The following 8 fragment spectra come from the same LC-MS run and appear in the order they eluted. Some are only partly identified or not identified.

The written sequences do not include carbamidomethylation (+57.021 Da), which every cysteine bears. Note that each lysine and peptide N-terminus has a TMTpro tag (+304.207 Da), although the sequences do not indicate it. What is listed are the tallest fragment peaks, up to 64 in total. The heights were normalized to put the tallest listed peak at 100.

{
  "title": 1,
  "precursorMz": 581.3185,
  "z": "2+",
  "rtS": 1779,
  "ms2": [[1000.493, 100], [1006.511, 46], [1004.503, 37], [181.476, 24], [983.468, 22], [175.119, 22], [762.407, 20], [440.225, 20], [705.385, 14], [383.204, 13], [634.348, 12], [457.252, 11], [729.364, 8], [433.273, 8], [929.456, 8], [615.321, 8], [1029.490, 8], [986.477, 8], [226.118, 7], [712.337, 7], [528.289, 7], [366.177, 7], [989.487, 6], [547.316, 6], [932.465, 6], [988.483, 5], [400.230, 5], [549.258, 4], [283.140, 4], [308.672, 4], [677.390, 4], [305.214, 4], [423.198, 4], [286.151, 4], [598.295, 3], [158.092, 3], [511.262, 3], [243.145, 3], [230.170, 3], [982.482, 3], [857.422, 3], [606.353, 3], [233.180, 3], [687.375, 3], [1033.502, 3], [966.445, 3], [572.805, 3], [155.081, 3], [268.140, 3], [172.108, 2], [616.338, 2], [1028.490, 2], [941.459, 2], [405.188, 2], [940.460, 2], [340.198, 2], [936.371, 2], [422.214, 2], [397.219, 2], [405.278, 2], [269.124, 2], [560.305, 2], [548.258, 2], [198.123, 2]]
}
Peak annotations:
- 175.119: y1+
- 400.230: y3+
- 457.252: y4+
- 528.289: y5+
- 615.321: y6+
- 729.364: y7+
- 433.273: b1+
- 547.316: b2+
- 634.348: b3+
- 705.385: b4+
- 762.407: b5+
- 158.092: y1-NH3+
- 286.151: y2-NH3+
- 383.204: y3-NH3+
- 440.225: y4-NH3+
- 511.262: y5-NH3+
- 598.295: y6-NH3+
- 712.337: y7-NH3+
- 616.338: b3-H2O+
- 687.375: b4-H2O+
- 405.278: a1+
- 606.353: a3+
- 677.390: a4+
- 572.805: prec-NH3++
- 226.118: internal AGP
- 283.140: internal GPQ
- 305.214: cleaved tag
Assignment: QNSAGPQR
Match confidence: 0.99
Theoretical neutral mass: 1160.6223 Da
Order taken from the database: P6-Q7

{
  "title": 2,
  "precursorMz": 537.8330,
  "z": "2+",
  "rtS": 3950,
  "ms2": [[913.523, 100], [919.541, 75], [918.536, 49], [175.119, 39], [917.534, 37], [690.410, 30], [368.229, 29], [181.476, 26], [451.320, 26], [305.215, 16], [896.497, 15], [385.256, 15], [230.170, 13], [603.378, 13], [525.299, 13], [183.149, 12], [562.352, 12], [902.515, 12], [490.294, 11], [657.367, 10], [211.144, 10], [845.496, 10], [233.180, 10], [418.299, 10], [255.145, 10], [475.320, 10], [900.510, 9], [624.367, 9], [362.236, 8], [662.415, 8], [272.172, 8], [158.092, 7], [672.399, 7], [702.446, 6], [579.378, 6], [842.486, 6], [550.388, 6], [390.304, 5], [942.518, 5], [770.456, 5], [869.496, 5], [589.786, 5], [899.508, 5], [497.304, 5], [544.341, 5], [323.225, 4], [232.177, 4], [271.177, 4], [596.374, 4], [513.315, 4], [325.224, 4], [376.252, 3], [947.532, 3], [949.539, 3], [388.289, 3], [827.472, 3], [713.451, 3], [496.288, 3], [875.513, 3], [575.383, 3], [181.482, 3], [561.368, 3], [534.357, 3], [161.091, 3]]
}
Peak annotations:
- 175.119: y1+
- 272.172: y2+
- 376.252: b1+
- 490.294: b2+
- 603.378: b3+
- 702.446: b4+
- 158.092: y1-NH3+
- 255.145: y2-NH3+
- 575.383: a3+
- 305.215: cleaved tag
Assignment: ANLVTPR
Match confidence: 0.80
Not ruled out: LGSQPIR (0.05)
More than one sequence is compatible with the scan.

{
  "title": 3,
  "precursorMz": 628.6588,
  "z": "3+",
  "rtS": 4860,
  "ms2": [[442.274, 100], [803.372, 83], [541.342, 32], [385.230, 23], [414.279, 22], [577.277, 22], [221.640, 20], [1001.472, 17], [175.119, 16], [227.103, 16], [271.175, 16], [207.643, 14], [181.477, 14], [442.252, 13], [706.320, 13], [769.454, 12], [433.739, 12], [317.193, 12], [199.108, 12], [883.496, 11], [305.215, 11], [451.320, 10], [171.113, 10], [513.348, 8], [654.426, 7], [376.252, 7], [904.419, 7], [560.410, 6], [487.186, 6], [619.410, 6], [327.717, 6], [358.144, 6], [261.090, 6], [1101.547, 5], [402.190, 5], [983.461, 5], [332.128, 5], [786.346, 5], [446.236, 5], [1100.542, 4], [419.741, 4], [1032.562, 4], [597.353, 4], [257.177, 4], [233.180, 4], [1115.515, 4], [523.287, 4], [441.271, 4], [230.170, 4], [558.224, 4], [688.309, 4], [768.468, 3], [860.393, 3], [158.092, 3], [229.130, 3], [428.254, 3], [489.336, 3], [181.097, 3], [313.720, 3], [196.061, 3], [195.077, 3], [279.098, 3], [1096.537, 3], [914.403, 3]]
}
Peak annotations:
- 175.119: y1+
- 317.193: y3+
- 446.236: y4+
- 577.277: y5+
- 706.320: y6+
- 803.372: y7+
- 402.190: y7++
- 904.419: y8+
- 1001.472: y9+
- 1115.515: y10+
- 442.274: b1+
- 221.640: b1++
- 541.342: b2+
- 271.175: b2++
- 654.426: b3+
- 327.717: b3++
- 769.454: b4+
- 385.230: b4++
- 883.496: b5+
- 442.252: b5++
- 158.092: y1-NH3+
- 229.130: y2-NH3+
- 688.309: y6-H2O+
- 786.346: y7-NH3+
- 983.461: y9-H2O+
- 433.739: b5-NH3++
- 414.279: a1+
- 513.348: a2+
- 171.113: internal PT-CO
- 181.097: internal PT-H2O
- 199.108: internal PT
- 227.103: internal PE
- 261.090: internal EM
- 332.128: internal MEA
- 358.144: internal PEM
- 487.186: internal PEME
- 558.224: internal PEMEA
- 305.215: cleaved tag
Assignment: HVLDNPTPEMEAAR
Match confidence: 0.99
Theoretical neutral mass: 1882.9532 Da
Order taken from the database: none

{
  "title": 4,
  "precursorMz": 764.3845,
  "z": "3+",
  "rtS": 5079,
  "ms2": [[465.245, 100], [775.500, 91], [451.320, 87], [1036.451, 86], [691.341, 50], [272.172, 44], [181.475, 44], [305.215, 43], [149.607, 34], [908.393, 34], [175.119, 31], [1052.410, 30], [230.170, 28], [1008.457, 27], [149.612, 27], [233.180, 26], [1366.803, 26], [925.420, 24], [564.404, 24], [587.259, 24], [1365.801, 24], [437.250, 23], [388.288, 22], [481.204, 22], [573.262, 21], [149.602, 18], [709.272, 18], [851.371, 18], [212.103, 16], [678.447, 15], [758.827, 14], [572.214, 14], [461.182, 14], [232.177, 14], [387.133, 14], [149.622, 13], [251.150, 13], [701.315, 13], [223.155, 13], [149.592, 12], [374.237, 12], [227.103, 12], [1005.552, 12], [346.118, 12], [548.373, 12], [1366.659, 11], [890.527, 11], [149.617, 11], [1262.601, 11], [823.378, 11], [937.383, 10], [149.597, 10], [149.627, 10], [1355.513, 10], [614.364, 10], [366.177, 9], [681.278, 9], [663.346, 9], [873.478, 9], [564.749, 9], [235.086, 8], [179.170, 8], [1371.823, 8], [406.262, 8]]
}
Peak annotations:
- 451.320: y1+
- 564.404: y2+
- 678.447: y3+
- 775.500: y4+
- 890.527: y5+
- 1005.552: y6+
- 465.245: b1+
- 691.341: b3+
- 851.371: b4+
- 908.393: b5+
- 1036.451: b6+
- 587.259: b7++
- 701.315: b9++
- 758.827: b10++
- 437.250: a1+
- 663.346: a3+
- 823.378: a4+
- 1008.457: a6+
- 212.103: internal PN
- 223.155: internal HL-CO
- 227.103: internal PE
- 251.150: internal HL
- 346.118: internal CGQ
- 366.177: internal HLD
- 387.133: internal PEC
- 481.204: internal HLDD
- 572.214: internal PECGQ
- 709.272: internal PECGQH
- 305.215: cleaved tag
Assignment: CPECGQHLDDPNLK
Match confidence: 0.99
Theoretical neutral mass: 2290.1331 Da
Order taken from the database: P2-E3

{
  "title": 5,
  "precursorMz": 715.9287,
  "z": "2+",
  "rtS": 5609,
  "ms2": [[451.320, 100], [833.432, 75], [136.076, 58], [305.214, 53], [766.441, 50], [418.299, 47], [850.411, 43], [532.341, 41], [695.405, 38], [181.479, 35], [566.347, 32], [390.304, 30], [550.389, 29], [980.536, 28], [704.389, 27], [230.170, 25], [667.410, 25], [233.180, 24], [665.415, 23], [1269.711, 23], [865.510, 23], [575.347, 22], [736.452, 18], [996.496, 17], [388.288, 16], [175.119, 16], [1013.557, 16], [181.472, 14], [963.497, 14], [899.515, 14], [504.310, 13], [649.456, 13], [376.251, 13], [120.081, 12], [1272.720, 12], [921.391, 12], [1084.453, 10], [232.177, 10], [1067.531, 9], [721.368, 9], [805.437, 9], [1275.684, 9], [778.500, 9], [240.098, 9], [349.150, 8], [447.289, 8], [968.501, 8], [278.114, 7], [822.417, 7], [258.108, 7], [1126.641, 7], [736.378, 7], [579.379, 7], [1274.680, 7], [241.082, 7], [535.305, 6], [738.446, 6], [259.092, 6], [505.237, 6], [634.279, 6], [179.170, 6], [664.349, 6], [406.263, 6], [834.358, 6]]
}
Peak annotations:
- 451.320: y1+
- 566.347: y2+
- 665.415: y3+
- 736.452: y4+
- 899.515: y5+
- 1013.557: y6+
- 418.299: b1+
- 532.341: b2+
- 695.405: b3+
- 766.441: b4+
- 865.510: b5+
- 980.536: b6+
- 390.304: a1+
- 667.410: a3+
- 738.446: a4+
- 278.114: internal NY
- 349.150: internal NYA
- 136.076: imm(Y)
- 305.214: cleaved tag
Assignment: LNYAVDK
Match confidence: 0.99
Theoretical neutral mass: 1429.8426 Da
Order taken from the database: none

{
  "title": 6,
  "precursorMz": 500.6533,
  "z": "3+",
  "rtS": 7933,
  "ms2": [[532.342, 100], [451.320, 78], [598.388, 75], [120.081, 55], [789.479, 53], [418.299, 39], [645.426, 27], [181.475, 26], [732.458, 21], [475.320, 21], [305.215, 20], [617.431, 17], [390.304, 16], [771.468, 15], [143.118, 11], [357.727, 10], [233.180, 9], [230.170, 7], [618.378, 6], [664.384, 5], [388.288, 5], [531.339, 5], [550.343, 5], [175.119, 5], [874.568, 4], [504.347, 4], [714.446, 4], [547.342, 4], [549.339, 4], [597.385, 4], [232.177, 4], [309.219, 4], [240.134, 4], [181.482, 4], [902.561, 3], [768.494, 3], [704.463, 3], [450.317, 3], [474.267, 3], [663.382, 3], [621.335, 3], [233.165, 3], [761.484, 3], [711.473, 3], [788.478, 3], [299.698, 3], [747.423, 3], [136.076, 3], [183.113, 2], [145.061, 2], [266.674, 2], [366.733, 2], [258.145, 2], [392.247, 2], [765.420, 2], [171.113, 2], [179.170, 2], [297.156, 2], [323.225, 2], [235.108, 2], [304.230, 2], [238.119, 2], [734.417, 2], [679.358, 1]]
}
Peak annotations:
- 451.320: y1+
- 598.388: y2+
- 299.698: y2++
- 711.473: y3+
- 768.494: y4+
- 418.299: b1+
- 475.320: b2+
- 532.342: b3+
- 645.426: b4+
- 732.458: b5+
- 789.479: b6+
- 902.561: b7+
- 714.446: b5-H2O+
- 771.468: b6-H2O+
- 390.304: a1+
- 504.347: a3+
- 617.431: a4+
- 704.463: a5+
- 761.484: a6+
- 874.568: a7+
- 143.118: internal GI-CO
- 145.061: internal SG
- 171.113: internal GI
- 240.134: internal GIS-H2O
- 258.145: internal GIS
- 120.081: imm(F)
- 305.215: cleaved tag
Assignment: IGGISGIFK
Match confidence: 0.99
Theoretical neutral mass: 1498.9368 Da
Order taken from the database: none

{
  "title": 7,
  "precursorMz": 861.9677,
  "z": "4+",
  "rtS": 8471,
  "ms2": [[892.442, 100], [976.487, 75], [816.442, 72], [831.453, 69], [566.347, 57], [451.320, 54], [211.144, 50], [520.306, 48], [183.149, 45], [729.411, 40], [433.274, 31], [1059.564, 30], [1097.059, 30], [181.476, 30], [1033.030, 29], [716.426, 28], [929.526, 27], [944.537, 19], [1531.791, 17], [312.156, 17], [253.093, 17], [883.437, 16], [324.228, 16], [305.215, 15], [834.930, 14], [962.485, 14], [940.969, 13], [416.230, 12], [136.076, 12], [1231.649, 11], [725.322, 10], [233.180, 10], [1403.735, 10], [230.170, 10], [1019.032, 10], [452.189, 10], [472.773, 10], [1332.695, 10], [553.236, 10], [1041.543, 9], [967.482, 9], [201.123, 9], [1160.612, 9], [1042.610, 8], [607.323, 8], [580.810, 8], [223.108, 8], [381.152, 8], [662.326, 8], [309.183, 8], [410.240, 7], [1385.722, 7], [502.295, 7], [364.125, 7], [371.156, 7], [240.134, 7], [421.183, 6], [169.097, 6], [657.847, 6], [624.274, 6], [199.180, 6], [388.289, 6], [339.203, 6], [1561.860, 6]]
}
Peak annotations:
- 451.320: y1+
- 566.347: y2+
- 729.411: y3+
- 816.442: y4+
- 929.526: y5+
- 1042.610: y6+
- 433.274: b1+
- 520.306: b2+
- 716.426: b4+
- 831.453: b5+
- 944.537: b6+
- 1059.564: b7+
- 1160.612: b8+
- 1231.649: b9+
- 1332.695: b10+
- 1403.735: b11+
- 1531.791: b12+
- 834.930: b13++
- 892.442: b14++
- 940.969: b15++
- 976.487: b16++
- 1033.030: b17++
- 1097.059: b18++
- 502.295: b2-H2O+
- 1385.722: b11-H2O+
- 883.437: b14-H2O++
- 967.482: b16-H2O++
- 169.097: internal PA
- 183.149: internal PL-CO
- 201.123: internal IS
- 211.144: internal PL
- 253.093: internal HD
- 312.156: internal PVD
- 324.228: internal PLL
- 339.203: internal LQP
- 381.152: internal QHD
- 410.240: internal PALQ
- 421.183: internal HDPA
- 452.189: internal AQHD
- 136.076: imm(Y)
- 305.215: cleaved tag
Assignment: QSPVDIDTATAQHDPALQPLLISYDK
Match confidence: 0.99
Theoretical neutral mass: 3443.8433 Da
Order taken from the database: P3-V4, P19-L20

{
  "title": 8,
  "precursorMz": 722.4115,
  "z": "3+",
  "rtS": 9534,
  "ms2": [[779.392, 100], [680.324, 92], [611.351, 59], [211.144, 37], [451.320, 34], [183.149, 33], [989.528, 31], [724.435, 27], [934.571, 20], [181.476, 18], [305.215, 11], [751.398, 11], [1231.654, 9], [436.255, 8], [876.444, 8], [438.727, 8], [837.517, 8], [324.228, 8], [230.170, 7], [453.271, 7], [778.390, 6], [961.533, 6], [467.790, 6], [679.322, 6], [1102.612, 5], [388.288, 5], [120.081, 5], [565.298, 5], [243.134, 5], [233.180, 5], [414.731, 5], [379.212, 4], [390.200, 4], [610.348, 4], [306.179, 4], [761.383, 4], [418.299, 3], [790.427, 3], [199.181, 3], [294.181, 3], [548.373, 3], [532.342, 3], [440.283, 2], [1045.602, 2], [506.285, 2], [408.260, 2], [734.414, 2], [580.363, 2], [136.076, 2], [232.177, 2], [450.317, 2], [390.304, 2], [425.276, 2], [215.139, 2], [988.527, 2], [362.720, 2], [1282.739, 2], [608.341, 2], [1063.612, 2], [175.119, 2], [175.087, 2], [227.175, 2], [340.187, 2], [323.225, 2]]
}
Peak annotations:
- 451.320: y1+
- 611.351: y2+
- 306.179: y2++
- 724.435: y3+
- 362.720: y3++
- 837.517: y4+
- 934.571: y5+
- 467.790: y5++
- 1063.612: y6+
- 436.255: b1+
- 565.298: b2+
- 680.324: b3+
- 779.392: b4+
- 876.444: b5+
- 989.528: b6+
- 1102.612: b7+
- 1231.654: b8+
- 1045.602: y6-H2O+
- 761.383: b4-H2O+
- 408.260: a1+
- 751.398: a4+
- 961.533: a6+
- 183.149: internal PL-CO
- 199.181: internal LL-CO
- 211.144: internal PL
- 215.139: internal LE-CO
- 227.175: internal LL
- 243.134: internal LE
- 324.228: internal PLL
- 340.187: internal LEP
- 453.271: internal PLLE
- 305.215: cleaved tag
Assignment: MEDVPLLEPLICK
Match confidence: 0.99
Theoretical neutral mass: 2164.2133 Da
Order taken from the database: none

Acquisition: Species in the dataset: Homo sapiens and Mus musculus. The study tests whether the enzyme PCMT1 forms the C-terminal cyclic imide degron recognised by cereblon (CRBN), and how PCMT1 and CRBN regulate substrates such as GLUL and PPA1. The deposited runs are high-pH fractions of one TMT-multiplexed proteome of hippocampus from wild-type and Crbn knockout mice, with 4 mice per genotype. Experimental condition: run type: fraction series; material: hippocampus; tmt channels: wild type and Crbn knockout mice (4 each); fraction: 14. Proteolysis: trypsin. The fragmentation method was HCD, and the measurements were made on Orbitrap Eclipse.